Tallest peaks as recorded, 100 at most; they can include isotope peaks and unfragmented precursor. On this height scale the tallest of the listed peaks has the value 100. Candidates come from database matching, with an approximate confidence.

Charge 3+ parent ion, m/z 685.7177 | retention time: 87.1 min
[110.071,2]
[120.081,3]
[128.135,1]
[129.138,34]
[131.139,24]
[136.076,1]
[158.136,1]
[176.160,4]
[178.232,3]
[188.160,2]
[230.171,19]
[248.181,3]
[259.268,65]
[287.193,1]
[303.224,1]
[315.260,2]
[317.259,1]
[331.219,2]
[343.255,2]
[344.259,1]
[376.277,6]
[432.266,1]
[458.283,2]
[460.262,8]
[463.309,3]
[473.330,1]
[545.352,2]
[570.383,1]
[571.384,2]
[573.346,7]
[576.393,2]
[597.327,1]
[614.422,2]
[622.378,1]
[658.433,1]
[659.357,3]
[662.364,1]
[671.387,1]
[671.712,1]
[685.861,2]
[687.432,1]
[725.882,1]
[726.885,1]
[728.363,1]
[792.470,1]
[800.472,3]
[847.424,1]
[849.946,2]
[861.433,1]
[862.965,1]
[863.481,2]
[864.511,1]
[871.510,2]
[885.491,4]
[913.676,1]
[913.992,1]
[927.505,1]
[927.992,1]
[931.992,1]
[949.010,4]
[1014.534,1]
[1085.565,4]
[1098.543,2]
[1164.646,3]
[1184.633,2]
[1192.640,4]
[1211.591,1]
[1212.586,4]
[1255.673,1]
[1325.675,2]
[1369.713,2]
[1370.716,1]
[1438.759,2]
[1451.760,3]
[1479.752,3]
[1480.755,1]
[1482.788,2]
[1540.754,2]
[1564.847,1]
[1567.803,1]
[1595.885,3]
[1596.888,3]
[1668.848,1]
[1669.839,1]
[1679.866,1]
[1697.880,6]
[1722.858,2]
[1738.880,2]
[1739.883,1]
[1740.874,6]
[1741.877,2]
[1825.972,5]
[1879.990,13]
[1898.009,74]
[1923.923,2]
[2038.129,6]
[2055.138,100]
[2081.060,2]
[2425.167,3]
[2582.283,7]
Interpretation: [TMT6plex]-TELINAVAEASELSK[TMT6plex] with a sodium ion in place of a proton (+21.982 Da); the site is not settled
Posterior probability: 40%
Runners-up: other 60%
Ion assignments: 2055.138: parent; 129.138: reporter; 131.139: reporter; 230.171: tag ion; 460.262: b2; 573.346: b3; 376.277: y1; 1085.565: y8; 1192.640: b9; 1451.760: a12; 1595.885: y13; 1479.752: b12; 1596.888: y13 iso1; 463.309: y2; 1164.646: a9; 800.472: b5; 576.393: y3; 871.510: b6; 1369.713: y11; 1184.633: y9; 1482.788: y12; 331.219: b1; 545.352: a3; 1679.866: b14; 1480.755: b12 iso1; 792.470: y5; 303.224: a1; 1255.673: y10; 1370.716: y11 iso1; 862.965: y14^2; 128.135: reporter; 432.266: a2; 1014.534: y7

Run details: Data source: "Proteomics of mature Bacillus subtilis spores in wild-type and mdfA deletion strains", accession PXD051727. Origin (species): Bacillus subtilis PY79. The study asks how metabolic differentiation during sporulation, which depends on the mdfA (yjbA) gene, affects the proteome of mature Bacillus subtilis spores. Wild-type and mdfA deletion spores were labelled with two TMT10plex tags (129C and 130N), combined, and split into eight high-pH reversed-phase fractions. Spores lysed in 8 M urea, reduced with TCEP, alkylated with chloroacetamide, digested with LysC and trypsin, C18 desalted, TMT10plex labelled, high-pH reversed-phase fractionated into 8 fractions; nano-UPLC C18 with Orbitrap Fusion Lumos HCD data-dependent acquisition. The sample: strain: PY79; material: mature spores; extract: high pH reversed-phase peptide fraction; fraction: 5. Enzyme: trypsin.